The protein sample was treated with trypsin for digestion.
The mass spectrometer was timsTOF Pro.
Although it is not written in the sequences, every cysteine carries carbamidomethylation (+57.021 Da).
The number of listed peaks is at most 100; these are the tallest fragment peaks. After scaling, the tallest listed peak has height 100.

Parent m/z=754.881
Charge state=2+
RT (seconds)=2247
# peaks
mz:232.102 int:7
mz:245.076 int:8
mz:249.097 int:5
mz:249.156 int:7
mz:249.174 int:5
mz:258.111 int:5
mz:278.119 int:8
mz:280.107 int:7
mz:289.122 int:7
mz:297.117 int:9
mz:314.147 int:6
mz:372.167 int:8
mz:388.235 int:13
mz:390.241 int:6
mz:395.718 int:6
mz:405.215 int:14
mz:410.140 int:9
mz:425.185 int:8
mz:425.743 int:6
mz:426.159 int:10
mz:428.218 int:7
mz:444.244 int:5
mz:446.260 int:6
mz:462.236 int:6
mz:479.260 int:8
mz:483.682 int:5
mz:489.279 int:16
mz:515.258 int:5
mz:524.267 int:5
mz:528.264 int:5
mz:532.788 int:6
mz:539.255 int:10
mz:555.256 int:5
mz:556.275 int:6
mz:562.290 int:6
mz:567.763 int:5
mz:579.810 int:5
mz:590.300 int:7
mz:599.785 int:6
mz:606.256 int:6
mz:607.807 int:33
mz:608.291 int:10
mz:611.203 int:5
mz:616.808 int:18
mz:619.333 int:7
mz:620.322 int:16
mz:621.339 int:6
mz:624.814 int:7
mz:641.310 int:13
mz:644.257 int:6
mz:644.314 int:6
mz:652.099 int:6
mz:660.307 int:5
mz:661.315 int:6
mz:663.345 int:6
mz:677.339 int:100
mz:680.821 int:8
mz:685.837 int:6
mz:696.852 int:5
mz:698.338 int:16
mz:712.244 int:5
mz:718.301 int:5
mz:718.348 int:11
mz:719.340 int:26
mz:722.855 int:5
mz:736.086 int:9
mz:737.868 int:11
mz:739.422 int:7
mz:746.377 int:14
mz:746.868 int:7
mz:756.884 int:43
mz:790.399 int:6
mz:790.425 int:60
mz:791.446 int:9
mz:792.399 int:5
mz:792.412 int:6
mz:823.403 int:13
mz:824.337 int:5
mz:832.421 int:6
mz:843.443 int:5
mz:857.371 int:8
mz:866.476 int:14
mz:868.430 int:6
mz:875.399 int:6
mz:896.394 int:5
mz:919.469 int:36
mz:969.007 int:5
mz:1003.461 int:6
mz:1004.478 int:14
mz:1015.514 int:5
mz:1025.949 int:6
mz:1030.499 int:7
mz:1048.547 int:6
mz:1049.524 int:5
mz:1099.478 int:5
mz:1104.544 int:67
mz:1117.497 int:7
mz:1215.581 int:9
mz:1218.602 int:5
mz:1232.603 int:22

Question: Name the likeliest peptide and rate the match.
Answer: IYQGQEIGMTNVR [very high, 99%]

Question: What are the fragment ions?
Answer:
| m/z | ion |
|---|---|
| 388.235 | y3 |
| 489.279 | y4 |
| 620.322 | y5 |
| 677.339 | y6 |
| 790.425 | y7 |
| 395.718 | y7^2 |
| 919.469 | y8 |
| 524.267 | y9^2 |
| 1104.544 | y10 |
| 1232.603 | y11 |
| 616.808 | y11^2 |
| 698.338 | y12^2 |
| 405.215 | b3 |
| 462.236 | b4 |
| 590.300 | b5 |
| 719.340 | b6 |
| 832.421 | b7 |
| 660.307 | y6-NH3 |
| 1030.499 | y9-NH3 |
| 515.258 | y9-H2O^2 |
| 1215.581 | y11-NH3 |
| 607.807 | y11-H2O^2 |
| 608.291 | y11-NH3^2 |
| 1003.461 | b9-NH3 |
| 249.156 | a2 |
| 746.377 | p-NH3^2 |
| 258.111 | internal-QE |
| 314.147 | internal-QGQ |
| 428.218 | internal-GQEI |

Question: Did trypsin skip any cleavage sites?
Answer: No missed cleavages.

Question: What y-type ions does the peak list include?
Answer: y3, y4, y5, y6, y7, y8, y9, y10, y11 and y12.

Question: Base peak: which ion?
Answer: m/z 677.339 is identified as y6, representing the last 6 residues (GMTNVR), charge 1+.